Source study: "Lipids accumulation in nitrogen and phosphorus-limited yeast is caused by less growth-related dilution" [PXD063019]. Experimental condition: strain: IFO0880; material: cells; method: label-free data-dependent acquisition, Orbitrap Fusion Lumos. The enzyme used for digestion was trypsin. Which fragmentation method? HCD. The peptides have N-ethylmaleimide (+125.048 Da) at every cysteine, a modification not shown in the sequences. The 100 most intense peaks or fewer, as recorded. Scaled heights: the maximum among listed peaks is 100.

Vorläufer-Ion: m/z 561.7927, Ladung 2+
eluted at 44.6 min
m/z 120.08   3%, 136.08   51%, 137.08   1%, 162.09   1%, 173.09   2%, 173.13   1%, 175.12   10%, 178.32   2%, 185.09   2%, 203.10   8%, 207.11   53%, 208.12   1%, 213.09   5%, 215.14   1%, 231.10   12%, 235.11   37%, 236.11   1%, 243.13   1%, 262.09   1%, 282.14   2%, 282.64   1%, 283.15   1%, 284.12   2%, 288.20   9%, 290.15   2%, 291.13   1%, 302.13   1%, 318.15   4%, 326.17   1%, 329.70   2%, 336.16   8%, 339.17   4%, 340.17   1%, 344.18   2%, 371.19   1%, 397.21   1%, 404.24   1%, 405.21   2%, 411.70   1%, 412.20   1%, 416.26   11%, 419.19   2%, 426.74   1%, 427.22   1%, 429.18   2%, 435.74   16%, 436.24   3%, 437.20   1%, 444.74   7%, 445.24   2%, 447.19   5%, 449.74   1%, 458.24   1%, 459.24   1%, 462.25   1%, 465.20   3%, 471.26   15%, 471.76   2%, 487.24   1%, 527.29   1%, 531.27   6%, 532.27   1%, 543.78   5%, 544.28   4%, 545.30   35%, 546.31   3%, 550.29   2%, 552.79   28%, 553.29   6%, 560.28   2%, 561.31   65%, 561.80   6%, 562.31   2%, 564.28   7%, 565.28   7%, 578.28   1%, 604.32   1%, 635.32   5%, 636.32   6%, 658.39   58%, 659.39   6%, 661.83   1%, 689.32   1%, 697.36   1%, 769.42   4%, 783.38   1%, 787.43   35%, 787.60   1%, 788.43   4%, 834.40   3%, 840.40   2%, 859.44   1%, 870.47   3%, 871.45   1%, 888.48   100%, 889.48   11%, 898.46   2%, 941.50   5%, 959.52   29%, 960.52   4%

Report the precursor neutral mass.
Take the m/z, subtract 1.00728, multiply what remains by 2, and you get 1121.571 Da.

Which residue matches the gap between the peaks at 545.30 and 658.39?
The step is 113.09; leucine or isoleucine (L/I) has residue mass 113.08 and matches it.

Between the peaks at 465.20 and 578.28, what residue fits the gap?
The spacing comes out at 113.08. That corresponds to leucine or isoleucine (L/I), residue mass 113.08.

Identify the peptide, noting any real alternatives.
YATELEQLR (prob. 99%)

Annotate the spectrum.
136.08 is imm Y | 137.08 is imm Y iso1 | 173.09 is int(AT) | 175.12 is y1 | 203.10 is int(TE-CO) | 207.11 is a2 | 208.12 is a2 iso1 | 213.09 is int(TE-H2O) | 215.14 is int(EL-CO) | 231.10 is int(TE) | 235.11 is b2 | 236.11 is b2 iso1 | 243.13 is int(EL) | 284.12 is int(ATE-H2O) | 288.20 is y2 | 302.13 is int(ATE) | 318.15 is b3-H2O | 326.17 is int(TEL-H2O) | 329.70 is y5++ | 336.16 is b3 | 344.18 is int(TEL) | 371.19 is int(LEQ) | 416.26 is y3 | 435.74 is y7-H2O++ | 436.24 is y7-H2O++ iso1 | 437.20 is a4 | 444.74 is y7++ | 445.24 is y7++ iso1 | 447.19 is b4-H2O | 465.20 is b4 | 471.26 is y8-H2O++ | 471.76 is y8-H2O++ iso1 | 527.29 is y4-H2O | 545.30 is y4 | 546.31 is y4 iso1 | 550.29 is a5 | 552.79 is p-H2O++ | 553.29 is p-H2O++ iso1 | 561.80 is p++ | 578.28 is b5 | 658.39 is y5 | 659.39 is y5 iso1 | 689.32 is b6-H2O | 769.42 is y6-H2O | 787.43 is y6 | 788.43 is y6 iso1 | 870.47 is y7-H2O | 871.45 is y7-NH3 | 888.48 is y7 | 889.48 is y7 iso1 | 941.50 is y8-H2O | 959.52 is y8 | 960.52 is y8 iso1